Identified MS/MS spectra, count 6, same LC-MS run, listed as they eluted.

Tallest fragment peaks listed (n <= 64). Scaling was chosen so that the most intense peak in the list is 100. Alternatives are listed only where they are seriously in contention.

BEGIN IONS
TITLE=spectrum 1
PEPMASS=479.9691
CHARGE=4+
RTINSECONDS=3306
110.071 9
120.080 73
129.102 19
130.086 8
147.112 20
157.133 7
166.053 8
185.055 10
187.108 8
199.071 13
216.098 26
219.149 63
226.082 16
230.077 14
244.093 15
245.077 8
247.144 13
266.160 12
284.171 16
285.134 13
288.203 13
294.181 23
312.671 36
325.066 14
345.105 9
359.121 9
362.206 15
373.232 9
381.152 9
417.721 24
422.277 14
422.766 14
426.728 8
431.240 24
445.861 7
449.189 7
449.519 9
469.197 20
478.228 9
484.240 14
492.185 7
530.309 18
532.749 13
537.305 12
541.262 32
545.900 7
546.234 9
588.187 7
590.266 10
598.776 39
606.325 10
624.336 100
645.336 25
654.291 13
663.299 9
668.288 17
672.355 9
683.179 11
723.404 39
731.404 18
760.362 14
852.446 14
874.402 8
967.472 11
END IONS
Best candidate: FVQDHQSSNNDDVFHK (0.99)
Molecular formula: C82H117N25O29; Calculated mass: 1915.8449 Da
Fragment annotation: 110.071 = imm. H | 120.080 = imm. F | 129.102 = y1-H2O | 130.086 = y1-NH3 | 147.112 = y1 | 219.149 = a2 | 247.144 = b2 | 266.160 = y2-H2O | 284.171 = y2 | 345.105 = internal NDD | 381.152 = internal QDH | 431.240 = y3 | 530.309 = y4 | 645.336 = y5 | 760.362 = y6 | 874.402 = y7
Probable second peptide in the scan: NEDNDEVSDKFK, charge 3, m/z 480.55; its peaks: 244.093 = b2 | 294.181 = y2 | 359.121 = b3 | 422.277 = y3 | 537.305 = y4 | 588.187 = b5 | 624.336 = y5 | 723.404 = y6 | 852.446 = y7 | 967.472 = y8

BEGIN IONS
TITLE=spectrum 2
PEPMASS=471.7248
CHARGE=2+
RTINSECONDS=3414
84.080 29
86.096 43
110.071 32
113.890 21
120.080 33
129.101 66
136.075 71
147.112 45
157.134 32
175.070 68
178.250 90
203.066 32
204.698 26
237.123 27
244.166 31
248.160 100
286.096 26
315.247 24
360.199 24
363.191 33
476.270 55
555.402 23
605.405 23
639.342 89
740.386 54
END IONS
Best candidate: DSTYLDTK (0.99)
Molecular formula: C40H63N9O17; Calculated mass: 941.4342 Da
Fragment annotation: 84.080 = imm. K-NH3 | 86.096 = imm. L/I | 129.101 = y1-H2O | 136.075 = imm. Y | 147.112 = y1 | 175.070 = a2 | 203.066 = b2 | 248.160 = y2 | 363.191 = y3 | 476.270 = y4 | 639.342 = y5 | 740.386 = y6

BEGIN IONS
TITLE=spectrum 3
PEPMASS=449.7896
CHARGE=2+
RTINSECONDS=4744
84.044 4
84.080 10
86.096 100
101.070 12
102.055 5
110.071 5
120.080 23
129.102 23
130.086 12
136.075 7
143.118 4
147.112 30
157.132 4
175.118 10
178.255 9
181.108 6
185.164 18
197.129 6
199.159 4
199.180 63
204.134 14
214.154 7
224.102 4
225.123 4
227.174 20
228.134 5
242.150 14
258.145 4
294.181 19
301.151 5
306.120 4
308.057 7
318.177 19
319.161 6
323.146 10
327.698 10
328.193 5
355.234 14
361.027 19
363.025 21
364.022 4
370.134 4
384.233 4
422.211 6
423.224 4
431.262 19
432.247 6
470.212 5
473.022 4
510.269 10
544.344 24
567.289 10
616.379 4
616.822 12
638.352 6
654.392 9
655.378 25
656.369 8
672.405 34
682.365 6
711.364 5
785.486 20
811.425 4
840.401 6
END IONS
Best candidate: ILQILNGK (0.99)
Molecular formula: C41H75N11O11; Calculated mass: 897.5648 Da
Fragment annotation: 84.044 = imm. Q-NH3 | 84.080 = imm. K-NH3 | 86.096 = imm. L/I | 101.070 = imm. Q | 129.102 = y1-H2O | 130.086 = y1-NH3 | 147.112 = y1 | 199.180 = a2 | 204.134 = y2 | 214.154 = internal LQ-CO | 227.174 = b2 | 228.134 = internal LN | 242.150 = internal LQ | 301.151 = y3-NH3 | 318.177 = y3 | 328.193 = y6-NH3^2+ | 355.234 = b3 | 431.262 = y4 | 544.344 = y5 | 655.378 = y6-NH3 | 672.405 = y6 | 785.486 = y7

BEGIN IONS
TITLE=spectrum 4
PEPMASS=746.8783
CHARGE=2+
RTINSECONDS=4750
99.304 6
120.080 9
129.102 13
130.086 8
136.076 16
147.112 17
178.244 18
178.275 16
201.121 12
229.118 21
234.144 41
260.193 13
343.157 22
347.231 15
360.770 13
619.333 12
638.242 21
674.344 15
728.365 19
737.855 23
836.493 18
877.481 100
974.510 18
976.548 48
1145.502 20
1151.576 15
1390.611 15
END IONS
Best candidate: LDNC[+71.0371]VMTSQGILK (0.90)
Fragment annotation: 129.102 = y1-H2O | 130.086 = y1-NH3 | 147.112 = y1 | 201.121 = a2 | 229.118 = b2 | 260.193 = y2 | 343.157 = b3 | 877.481 = y8 | 976.548 = y9

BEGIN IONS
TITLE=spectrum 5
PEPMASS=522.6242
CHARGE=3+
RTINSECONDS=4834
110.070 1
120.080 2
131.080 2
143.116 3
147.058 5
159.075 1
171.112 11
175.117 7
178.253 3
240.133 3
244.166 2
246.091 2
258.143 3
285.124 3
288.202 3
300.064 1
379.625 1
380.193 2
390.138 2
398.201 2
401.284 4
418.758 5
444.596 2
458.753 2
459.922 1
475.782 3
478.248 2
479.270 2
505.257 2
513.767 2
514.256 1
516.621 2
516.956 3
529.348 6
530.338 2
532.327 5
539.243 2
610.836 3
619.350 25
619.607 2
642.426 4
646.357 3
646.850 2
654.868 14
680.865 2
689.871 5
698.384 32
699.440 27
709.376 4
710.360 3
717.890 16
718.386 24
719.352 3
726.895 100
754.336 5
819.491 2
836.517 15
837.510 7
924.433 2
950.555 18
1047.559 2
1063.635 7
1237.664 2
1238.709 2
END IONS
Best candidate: IGSAC[+71.0371]LNHGLQILR (0.90)
Fragment annotation: 110.070 = imm. H | 131.080 = internal SA-CO | 143.116 = a2 | 159.075 = internal SA | 171.112 = b2 | 175.117 = y1 | 240.133 = b3-H2O | 246.091 = internal AC[+71.0371] | 258.143 = b3 | 288.202 = y2 | 401.284 = y3 | 418.758 = y7^2+ | 475.782 = y8^2+ | 516.621 = precursor-H2O^3+ | 516.956 = precursor-NH3^3+ | 529.348 = y4 | 532.327 = y9^2+ | 610.836 = y10-NH3^2+ | 619.350 = y10^2+ | 642.426 = y5 | 646.357 = y11-NH3^2+ | 654.868 = y11^2+ | 689.871 = y12-NH3^2+ | 698.384 = y12^2+ | 699.440 = y6 | 717.890 = y13-H2O^2+ | 718.386 = y13-NH3^2+ | 726.895 = y13^2+ | 819.491 = y7-NH3 | 836.517 = y7 | 924.433 = b9 | 950.555 = y8 | 1063.635 = y9 | 1237.664 = y10

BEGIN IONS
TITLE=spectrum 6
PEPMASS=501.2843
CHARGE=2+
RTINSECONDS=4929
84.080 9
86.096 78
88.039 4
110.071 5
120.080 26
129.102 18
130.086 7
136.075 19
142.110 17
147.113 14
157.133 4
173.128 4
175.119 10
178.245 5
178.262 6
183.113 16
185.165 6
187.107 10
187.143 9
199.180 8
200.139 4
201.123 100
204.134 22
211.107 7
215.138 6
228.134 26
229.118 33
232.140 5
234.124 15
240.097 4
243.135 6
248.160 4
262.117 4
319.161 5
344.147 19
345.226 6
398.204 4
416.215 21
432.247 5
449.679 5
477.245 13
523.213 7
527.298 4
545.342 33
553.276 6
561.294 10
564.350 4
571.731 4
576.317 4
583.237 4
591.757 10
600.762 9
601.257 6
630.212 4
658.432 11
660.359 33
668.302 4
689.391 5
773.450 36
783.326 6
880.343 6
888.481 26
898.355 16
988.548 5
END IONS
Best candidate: IDDISLIGR (0.99)
Molecular formula: C43H76N12O15; Calculated mass: 1000.5553 Da
Fragment annotation: 86.096 = imm. L/I | 88.039 = imm. D | 175.119 = y1 | 201.123 = a2 | 211.107 = b2-H2O | 229.118 = b2 | 232.140 = y2 | 344.147 = b3 | 345.226 = y3 | 545.342 = y5 | 658.432 = y6 | 773.450 = y7 | 888.481 = y8

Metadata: Experimental condition: organism: Saccharomyces cerevisiae. The digestion used trypsin. MS2 fragmentation method: HCD.